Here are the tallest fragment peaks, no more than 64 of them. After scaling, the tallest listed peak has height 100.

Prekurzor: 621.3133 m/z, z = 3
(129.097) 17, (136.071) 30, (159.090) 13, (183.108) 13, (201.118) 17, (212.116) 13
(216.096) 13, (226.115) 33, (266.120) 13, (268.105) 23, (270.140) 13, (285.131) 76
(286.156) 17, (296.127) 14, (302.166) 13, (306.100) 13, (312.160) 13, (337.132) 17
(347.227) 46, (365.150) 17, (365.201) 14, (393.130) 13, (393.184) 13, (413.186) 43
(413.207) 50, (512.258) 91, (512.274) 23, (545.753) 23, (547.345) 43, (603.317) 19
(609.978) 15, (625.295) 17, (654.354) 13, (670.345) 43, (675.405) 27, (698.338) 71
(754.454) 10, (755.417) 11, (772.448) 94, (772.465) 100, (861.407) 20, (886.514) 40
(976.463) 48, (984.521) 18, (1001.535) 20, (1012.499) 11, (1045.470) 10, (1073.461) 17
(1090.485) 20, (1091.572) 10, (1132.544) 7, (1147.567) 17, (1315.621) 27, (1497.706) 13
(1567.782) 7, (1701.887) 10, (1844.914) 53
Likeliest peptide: FHQVWYDNPQSISLK, probability 0.99
Mods: none; Chemical formula: C87H124N22O24; Intensity explained: 50%; Cleavages seen: 10 of 14; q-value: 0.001; Source protein: Di-N-acetylchitobiase (Ctbs, Q8R242); Organism: Mus musculus; Neutral mass: 1860.918 Da; Residues the ladder does not order: F1-H2, S11-I12, S13-K15
Ions assigned: y3+ = 347.227; y5+ = 547.345; y6+ = 675.405; y7+ = 772.448; y8+ = 886.514; y9+ = 1001.535; b2+ = 285.131; b3+ = 413.186; b4+ = 512.258; b5+ = 698.338; b6+ = 861.407; b8+ = 1090.485; y7-H2O+ = 754.454; y7-NH3+ = 755.417; y10-NH3+ = 1147.567; b8-NH3+ = 1073.461; b12-H2O+ = 1497.706; a5+ = 670.345; internal QS = 216.096; internal VW = 286.156; immonium W = 159.090

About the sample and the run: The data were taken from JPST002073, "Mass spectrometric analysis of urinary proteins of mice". Material from Mus musculus was analysed. The study identifies urinary proteins that rise when proximal tubular endocytic uptake via megalin is lost. Urine from conditional megalin knockout mice was compared with control mice, and urine from cilastatin-treated C57BL/6J mice with vehicle-treated mice, with four mice per group and two injections per sample. The sample was digested using trypsin. The mass spectrometer was TripleTOF 5600.